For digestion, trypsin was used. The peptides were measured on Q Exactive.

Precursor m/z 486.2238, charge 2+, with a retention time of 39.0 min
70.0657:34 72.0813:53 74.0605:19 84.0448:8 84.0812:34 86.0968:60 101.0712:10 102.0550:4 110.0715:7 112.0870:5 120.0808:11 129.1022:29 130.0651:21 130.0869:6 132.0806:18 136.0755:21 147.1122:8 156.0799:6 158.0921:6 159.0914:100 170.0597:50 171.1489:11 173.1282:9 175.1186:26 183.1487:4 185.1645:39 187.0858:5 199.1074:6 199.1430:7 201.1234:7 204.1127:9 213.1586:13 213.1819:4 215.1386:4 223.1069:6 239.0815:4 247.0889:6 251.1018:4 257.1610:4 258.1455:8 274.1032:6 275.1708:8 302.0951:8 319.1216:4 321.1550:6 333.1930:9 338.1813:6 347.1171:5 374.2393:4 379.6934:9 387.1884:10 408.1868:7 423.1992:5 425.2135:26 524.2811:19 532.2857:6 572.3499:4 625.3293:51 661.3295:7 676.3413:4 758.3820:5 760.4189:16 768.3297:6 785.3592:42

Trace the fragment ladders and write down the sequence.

Since the precursor at m/z 486.2238 has charge 2+, its neutral mass is 970.433 Da.

y ladder, starting at 19.018 for water plus a proton, read from the C-terminus:
y1 175.1186: +156.1008 = R
y2 338.1813: +163.0627 = Y
y3 425.2135: +87.0322 = S
y4 524.2811: +99.0676 = V
y5 625.3293: +101.0482 = T
y6 785.3592: +160.0299 = C(+57.02)
Last y -> MH+ (whole peptide): 186.08 = W

WC(cam)TVSYR, calculated mass 970.433 Da, is the peptide that was matched.

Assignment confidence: 99%
Fragment assignments:
72.0813 → Imm-V
74.0605 → Imm-T
112.0870 → Imm-R-NH3
136.0755 → Imm-Y
158.0921 → y1-NH3
159.0914 → Imm-W
175.1186 → y1
319.1216 → a2
321.1550 → y2-NH3
338.1813 → y2
347.1171 → b2
408.1868 → y3-NH3
425.2135 → y3
524.2811 → y4
625.3293 → y5
768.3297 → y6-NH3
785.3592 → y6